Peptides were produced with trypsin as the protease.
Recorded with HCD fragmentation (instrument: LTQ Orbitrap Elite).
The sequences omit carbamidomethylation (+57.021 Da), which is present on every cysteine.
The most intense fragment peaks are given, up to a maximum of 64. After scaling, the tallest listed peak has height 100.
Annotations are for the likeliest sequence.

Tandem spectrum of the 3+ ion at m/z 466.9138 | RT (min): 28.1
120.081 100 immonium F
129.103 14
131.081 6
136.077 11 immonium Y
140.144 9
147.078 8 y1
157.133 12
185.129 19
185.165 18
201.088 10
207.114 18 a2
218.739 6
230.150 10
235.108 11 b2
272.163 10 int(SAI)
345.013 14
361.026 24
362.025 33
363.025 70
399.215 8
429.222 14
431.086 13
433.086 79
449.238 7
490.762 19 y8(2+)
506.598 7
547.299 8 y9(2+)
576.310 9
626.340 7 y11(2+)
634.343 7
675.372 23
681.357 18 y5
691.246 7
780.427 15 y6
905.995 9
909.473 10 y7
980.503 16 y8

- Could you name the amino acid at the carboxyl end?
  Glutamine [Q].

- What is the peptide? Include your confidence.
  FSAIAEVYKDKQ (secure)

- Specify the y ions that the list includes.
  y1, y5, y6, y7, y8, y9 and y11.

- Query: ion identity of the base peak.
  The signal at m/z 120.081 corresponds to immonium F, namely the immonium ion of phenylalanine.

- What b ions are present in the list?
  b2.

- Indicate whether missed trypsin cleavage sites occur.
  2: after K9 and K11.